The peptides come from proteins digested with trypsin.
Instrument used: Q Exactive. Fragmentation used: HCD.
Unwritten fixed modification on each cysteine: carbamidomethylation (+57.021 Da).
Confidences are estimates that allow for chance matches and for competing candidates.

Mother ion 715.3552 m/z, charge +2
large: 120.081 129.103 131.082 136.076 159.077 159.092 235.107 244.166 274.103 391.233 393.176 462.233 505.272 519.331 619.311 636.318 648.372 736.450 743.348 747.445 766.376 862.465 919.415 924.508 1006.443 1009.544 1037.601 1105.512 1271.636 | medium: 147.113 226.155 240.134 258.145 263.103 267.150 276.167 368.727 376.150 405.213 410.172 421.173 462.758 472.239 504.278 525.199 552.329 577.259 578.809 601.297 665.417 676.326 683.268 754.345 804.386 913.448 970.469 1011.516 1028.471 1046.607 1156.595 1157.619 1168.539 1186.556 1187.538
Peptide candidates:
- SADFFDVEKFPK - confident, 99%
Mods: none
Formula: C68H96N14O20
Theoretical neutral mass: 1428.6925 Da
Precursor mass error: +2.3 ppm
Explained intensity: 58%
Measured neutral mass: 1428.696 Da
Ion assignments: 147.113 y1, 244.166 y2, 391.233 y3, 519.331 y4, 648.372 y5, 747.445 y6, 862.465 y7, 1009.544 y8, 505.272 y8^2+, 1156.595 y9, 578.809 y9^2+, 1271.636 y10, 636.318 y10^2+, 159.077 b2, 274.103 b3, 421.173 b4, 683.268 b6, 1186.556 b10, 129.103 y1-H2O, 226.155 y2-H2O, 1168.539 b10-H2O, 131.082 a2, 393.176 a4, 235.107 int(DF-CO), 240.134 int(EK-H2O), 258.145 int(EK), 263.103 int(DF), 405.213 int(EKF), 410.172 int(DFF), 472.239 int(DVEK), 504.278 int(VEKF), 525.199 int(DFFD), 120.081 imm. F